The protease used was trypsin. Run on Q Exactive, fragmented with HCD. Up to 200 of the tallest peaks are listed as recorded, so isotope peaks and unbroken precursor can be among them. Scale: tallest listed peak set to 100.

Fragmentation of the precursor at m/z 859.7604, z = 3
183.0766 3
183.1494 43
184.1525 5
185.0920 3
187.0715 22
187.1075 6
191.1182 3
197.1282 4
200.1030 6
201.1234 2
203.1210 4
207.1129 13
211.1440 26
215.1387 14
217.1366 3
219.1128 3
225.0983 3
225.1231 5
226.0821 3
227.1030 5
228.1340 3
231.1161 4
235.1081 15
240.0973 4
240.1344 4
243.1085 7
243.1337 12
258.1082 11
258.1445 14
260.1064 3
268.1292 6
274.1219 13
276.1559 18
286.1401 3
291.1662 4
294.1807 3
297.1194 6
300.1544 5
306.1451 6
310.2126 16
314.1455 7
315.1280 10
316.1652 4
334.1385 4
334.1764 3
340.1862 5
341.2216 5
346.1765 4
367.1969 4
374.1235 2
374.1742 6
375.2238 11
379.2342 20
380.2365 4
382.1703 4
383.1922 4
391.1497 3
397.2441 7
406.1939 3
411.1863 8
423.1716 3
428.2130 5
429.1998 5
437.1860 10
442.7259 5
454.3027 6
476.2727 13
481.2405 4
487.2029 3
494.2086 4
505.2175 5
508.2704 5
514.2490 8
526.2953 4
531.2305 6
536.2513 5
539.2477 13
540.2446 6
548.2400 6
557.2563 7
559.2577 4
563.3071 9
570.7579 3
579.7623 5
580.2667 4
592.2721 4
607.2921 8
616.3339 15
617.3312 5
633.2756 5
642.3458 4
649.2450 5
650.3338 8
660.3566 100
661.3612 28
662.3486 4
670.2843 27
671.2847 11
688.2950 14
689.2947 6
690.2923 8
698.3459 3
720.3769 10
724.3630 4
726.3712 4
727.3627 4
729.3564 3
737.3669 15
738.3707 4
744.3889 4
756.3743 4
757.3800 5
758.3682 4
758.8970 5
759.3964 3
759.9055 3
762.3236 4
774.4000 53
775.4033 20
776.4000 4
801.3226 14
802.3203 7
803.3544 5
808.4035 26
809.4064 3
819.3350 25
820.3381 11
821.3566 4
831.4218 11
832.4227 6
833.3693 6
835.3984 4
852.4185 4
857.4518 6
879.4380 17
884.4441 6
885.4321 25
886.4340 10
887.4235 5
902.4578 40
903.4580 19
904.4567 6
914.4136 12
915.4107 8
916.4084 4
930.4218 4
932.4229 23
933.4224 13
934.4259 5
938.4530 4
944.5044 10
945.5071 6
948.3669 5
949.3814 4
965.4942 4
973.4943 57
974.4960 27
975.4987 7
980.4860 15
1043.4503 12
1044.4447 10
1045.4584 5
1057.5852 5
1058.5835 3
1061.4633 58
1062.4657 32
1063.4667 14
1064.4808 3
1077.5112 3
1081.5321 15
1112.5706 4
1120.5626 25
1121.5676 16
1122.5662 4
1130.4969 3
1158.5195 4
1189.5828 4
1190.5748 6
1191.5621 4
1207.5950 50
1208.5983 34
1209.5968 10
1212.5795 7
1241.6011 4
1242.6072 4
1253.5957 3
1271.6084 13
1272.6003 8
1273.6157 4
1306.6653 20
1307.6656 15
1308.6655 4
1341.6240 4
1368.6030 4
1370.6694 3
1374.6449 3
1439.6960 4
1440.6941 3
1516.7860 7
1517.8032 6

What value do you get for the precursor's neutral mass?
The expression (m/z − 1.00728) × 3 evaluates to 2576.259 Da.

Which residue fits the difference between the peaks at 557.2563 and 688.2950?
The separation is 131.0387, consistent with methionine (M) at residue mass 131.0405.

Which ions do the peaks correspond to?
ion	m/z
y2 +EK	276.16
y3 +V	375.22
y4 +T	476.27
y5 +S	563.31
y6 +P	660.36
y7 +N	774.40
y8 +Q	902.46
y9 +A	973.49
y10 +F	1120.56
y11 +S	1207.60
y12 +V	1306.67
y14++ +PI	758.90
b2 +EL	243.13
b3 +G	300.15
b4 +E	429.20
b5 +Q	557.26
b6 +M	688.30
b7 +M	819.34
b8 +L	932.42
b9 +E	1061.46
b10 +P	1158.52
b11 +I	1271.61
b12 +V	1370.67
y2-H2O	258.14
y6-H2O	642.35
y7-NH3	757.38
y8-H2O	884.44
y8-NH3	885.43
y8-H2O++	442.73
y11-H2O	1189.58
y11-NH3	1190.57
b2-H2O	225.12
b4-H2O	411.19
b5-H2O	539.25
b6-H2O	670.28
b7-H2O	801.32
b8-H2O	914.41
b9-H2O	1043.45
b11-H2O	1253.60
b13-H2O	1439.70
a2	215.14
PI-CO internal	183.15
PS internal	185.09
GE internal	187.07
VS internal	187.11
FA-CO internal	191.12
AQ internal	200.10
TV internal	201.12
SF-CO internal	207.11
PI internal	211.14
FA internal	219.11
EP internal	227.10
SF internal	235.11
EQ-H2O internal	240.10
QN internal	243.11
EQ internal	258.11
QM internal	260.11
PST-H2O internal	268.13
PST internal	286.14
GEQ-H2O internal	297.12
SFA internal	306.15
PIV internal	310.21
AQN internal	314.15
GEQ internal	315.13
VSF-H2O internal	316.17
VSF internal	334.18
LEP internal	340.19
MLE internal	374.17
QMM internal	391.15
PIVS internal	397.24
LGEQ internal	428.21
MMLE internal	505.22
PSTVE internal	514.25
PI-CO internal isotope	184.15
y6 isotope	661.36
b6-H2O isotope	671.28
b6 isotope	689.29
y14++ isotope	759.40
y7 isotope	775.40
y7 2nd isotope	776.40
b7-H2O isotope	802.32
b7 isotope	820.34
y8-NH3 isotope	886.43
y8 isotope	903.46
y8 2nd isotope	904.46
b8-H2O isotope	915.41
b8-H2O 2nd isotope	916.41
b8 isotope	933.42
b8 2nd isotope	934.43
y9 isotope	974.50
y9 2nd isotope	975.50
b9-H2O isotope	1044.44
b9 isotope	1062.47
b9 2nd isotope	1063.47
y10 isotope	1121.57
y10 2nd isotope	1122.57
y11 isotope	1208.60
y11 2nd isotope	1209.60
y12 isotope	1307.67
y12 2nd isotope	1308.67
b13-H2O isotope	1440.69

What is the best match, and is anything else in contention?
ELGEQMMLEPIVSFAQNPSTVEK - 0.99
Further peaks fit a co-eluting peptide: LC(cam)YVALDFEQEMTTAASSSSLEK [z=3] - b2 274.12, b3 437.19, b4 536.25, b5 607.29, y6 650.33, b6 720.38, y7 737.37, y8 808.40, b7 835.40, y9 879.44, y10 980.49, y11 1081.53, y12 1212.58, y13 1341.62